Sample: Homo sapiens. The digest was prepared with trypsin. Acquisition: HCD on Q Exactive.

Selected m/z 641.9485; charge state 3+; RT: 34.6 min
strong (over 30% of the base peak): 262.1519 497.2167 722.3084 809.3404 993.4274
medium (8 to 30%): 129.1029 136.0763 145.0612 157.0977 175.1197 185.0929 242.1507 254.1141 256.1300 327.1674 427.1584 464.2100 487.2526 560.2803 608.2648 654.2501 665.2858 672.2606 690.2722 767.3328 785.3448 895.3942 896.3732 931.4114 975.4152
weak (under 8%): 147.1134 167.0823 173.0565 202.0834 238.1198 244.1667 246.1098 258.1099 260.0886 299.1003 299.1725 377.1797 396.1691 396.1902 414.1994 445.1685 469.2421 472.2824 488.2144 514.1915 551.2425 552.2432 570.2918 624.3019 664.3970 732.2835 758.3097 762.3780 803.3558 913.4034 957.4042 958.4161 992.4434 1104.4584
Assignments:
  175.1197 y(1) +R
  262.1519 y(2) +S
  377.1797 y(3) +N[Deamidated]
  464.2100 y(4) +S
  551.2425 y(5) +S
  608.2648 y(6) +G
  665.2858 y(7) +G
  722.3084 y(8) +G
  809.3404 y(9) +S
  896.3732 y(10) +S
  993.4274 y(11) +P
  497.2167 y(11)^2+
  173.0565 b(2) +DG
  260.0886 b(3) +S
  445.1685 b(6) +GGA
  690.2722 b(9) +SGT
  803.3558 b(10) +L
  931.4114 b(11) +Q
  396.1691 y(9)-H2O^2+
  975.4152 y(11)-H2O
  488.2144 y(11)-H2O^2+
  1104.4584 y(12)-NH3
  552.2432 y(12)-H2O^2+
  299.1003 b(4)-H2O
  427.1584 b(6)-H2O
  514.1915 b(7)-H2O
  672.2606 b(9)-H2O
  785.3448 b(10)-H2O
  913.4034 b(11)-H2O
  145.0612 a(2)
  157.0977 internal-PS-CO
  167.0823 internal-PS-H2O
  185.0929 internal-PS
  202.0834 internal-GSG
  242.1507 internal-LQ
  246.1098 internal-SGT
Putative peptide: DGSGGASGTLQPSSGGGSSN[Deamidated]SR - confident, 99%
Formula: C72H118N26O36
Calculated mass: 1922.8202 Da
Precursor error: +1.8 ppm
Share of listed intensity explained: 72%
Bond coverage: 16 of 21
Organism: Homo sapiens
Precursor neutral mass: 1922.824 Da
Order taken from the database: D1-G2, G4-A6, S7-T9